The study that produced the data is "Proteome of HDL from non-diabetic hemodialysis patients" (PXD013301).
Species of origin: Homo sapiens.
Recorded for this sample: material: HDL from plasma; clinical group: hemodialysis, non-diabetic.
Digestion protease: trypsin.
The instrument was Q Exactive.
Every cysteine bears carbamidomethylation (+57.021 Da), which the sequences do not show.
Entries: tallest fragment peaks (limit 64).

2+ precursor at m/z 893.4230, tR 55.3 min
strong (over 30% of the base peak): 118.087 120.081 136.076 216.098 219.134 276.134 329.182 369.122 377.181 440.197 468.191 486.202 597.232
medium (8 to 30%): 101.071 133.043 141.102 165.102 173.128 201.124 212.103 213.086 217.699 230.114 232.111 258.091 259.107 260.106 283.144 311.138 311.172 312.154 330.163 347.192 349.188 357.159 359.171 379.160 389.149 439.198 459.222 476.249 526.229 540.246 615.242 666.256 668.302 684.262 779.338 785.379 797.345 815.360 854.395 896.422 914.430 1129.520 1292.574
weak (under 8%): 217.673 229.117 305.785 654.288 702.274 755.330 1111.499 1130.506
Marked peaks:
- y1 +V, 118.087
- y2 +T, 219.134
- y3 +Q, 347.192
- y6 +QYF, 785.379
- b4, 486.202
- b5 +E, 615.242
- b6 +S, 702.274
- b7 +L, 815.360
- b8 +V, 914.430
- b10 +SQ, 1129.520
- b11 +Y, 1292.574
- y2-18, 201.124
- y3-18, 329.182
- y3-17, 330.163
- y4-18, 476.249
- y7-18, 854.395
- b3-18, 369.122
- b4-18, 468.191
- b5-18, 597.232
- b6-18, 684.262
- b7-18, 797.345
- b8-18, 896.422
- b10-18, 1111.499
- internal-QT-18, 212.103
- internal-SQ, 216.098
- internal-VE, 229.117
- internal-QT, 230.114
- internal-CV-28, 232.111
- internal-PC, 258.091
- internal-CV, 260.106
- internal-FQ, 276.134
- internal-YF-28, 283.144
- internal-YF, 311.138
- internal-PCV, 357.159
- internal-FQT-18, 359.171
- internal-FQT, 377.181
- internal-SQY, 379.160
- internal-CVE, 389.149
- internal-QYF, 439.198
- internal-SQYF, 526.229
- internal-YFQT, 540.246
- Imm-Q, 101.071
- Imm-F, 120.081
- Imm-C(cam), 133.043
- Imm-Y, 136.076
Peptide call: EPCVESLVSQYFQTV
Confidence in the match: 0.99
Mods: only the fixed ones; Molecular formula: C79H120N18O27S; Calculated mass: 1784.8291 Da; Protein match: Apolipoprotein A-II (APOA2, P02652); Position in protein: 27-41; Observed mass: 1784.831 Da